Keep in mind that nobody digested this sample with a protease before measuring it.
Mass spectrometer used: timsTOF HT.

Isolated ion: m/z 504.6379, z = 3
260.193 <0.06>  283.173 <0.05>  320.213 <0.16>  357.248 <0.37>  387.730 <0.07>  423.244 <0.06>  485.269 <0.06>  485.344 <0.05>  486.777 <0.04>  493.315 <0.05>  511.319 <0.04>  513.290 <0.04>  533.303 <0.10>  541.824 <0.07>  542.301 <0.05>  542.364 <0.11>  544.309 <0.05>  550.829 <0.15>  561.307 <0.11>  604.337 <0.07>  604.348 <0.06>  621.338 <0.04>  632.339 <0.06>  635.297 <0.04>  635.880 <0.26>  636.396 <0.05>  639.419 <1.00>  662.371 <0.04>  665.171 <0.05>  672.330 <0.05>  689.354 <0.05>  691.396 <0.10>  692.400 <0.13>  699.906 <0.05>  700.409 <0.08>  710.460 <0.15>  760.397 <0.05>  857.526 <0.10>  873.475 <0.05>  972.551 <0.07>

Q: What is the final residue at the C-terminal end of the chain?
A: That is lysine (K).

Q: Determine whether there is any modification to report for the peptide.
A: Negative.

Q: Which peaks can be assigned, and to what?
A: 260.19 (y2+), 320.21 (y6++), 357.25 (y3+), 485.34 (y4+), 486.78 (y9++), 493.32 (int. PGKPL), 541.82 (y10-H2O++), 542.36 (y5+), 550.83 (y10++), 635.88 (y12++), 639.42 (y6+), 691.40 (y13-NH3++), 699.91 (y13++), 700.41 (y13++ isotope), 710.46 (y7+), 857.53 (y8+), 873.48 (b8+), 972.55 (y9+)

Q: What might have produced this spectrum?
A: IQGLKDFAPGKPLK
Conf.: 0.99

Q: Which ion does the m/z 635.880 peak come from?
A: You are looking at y12++ at m/z 635.880, which corresponds to the last 12 residues (GLKDFAPGKPLK), charge 2+.

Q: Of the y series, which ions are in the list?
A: y2, y3, y4, y5, y6, y7, y8, y9, y10, y12 and y13.

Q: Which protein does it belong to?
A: Aconitate hydratase, mitochondrial (Aco2, Q99KI0), residues 726 to 739.

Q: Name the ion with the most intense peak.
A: The signal at m/z 639.419 corresponds to y6+, namely the last 6 residues (PGKPLK), charge 1+.